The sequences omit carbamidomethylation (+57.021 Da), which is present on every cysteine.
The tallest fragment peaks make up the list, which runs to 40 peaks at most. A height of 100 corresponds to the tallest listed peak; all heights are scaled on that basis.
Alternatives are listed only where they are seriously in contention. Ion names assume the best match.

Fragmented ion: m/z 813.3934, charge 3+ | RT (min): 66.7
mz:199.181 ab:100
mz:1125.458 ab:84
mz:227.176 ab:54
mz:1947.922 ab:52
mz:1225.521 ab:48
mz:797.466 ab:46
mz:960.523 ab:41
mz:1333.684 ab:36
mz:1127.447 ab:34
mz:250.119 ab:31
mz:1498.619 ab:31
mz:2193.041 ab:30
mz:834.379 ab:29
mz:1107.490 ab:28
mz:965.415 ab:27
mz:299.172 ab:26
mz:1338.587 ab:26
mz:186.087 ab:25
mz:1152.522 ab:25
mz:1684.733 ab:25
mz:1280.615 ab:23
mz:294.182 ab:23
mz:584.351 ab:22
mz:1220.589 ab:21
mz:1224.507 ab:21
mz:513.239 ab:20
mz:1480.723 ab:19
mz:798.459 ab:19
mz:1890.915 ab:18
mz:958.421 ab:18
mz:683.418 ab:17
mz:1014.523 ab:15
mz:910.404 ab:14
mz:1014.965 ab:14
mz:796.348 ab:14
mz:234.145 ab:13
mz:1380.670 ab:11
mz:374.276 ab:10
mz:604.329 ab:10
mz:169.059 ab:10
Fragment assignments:
- y3 +KVK, 374.276
- y5 +DD, 604.329
- y7 +DD, 834.379
- y8 +M, 965.415
- y9 +C, 1125.458
- y10 +V, 1224.507
- b2 +IL, 227.176
- a2, 199.181
- LGQ internal, 299.172
Potential peptides: {"ILGQLTESVCLVCMDDDDKVK": "90%"}
Modifications: only the fixed ones; Formula: C101H172N26O37S3; Monoisotopic mass: 2437.1539 Da; Error: +1.8 ppm; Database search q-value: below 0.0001; Protein: Protein kinase domain-containing protein (SMACR_02970, A0A8S9A330); Location: 216-236

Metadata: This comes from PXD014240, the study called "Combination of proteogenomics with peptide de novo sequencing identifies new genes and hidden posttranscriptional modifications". Source organism: Sordaria macrospora. Recorded for this sample: strain: R19027 (wild type); genotype: wild type; genome: PRJNA391581; material: mycelium; time: 7 days; medium: BMM liquid medium; method: trypsin digestion, pH 8. Protease for the digest: trypsin.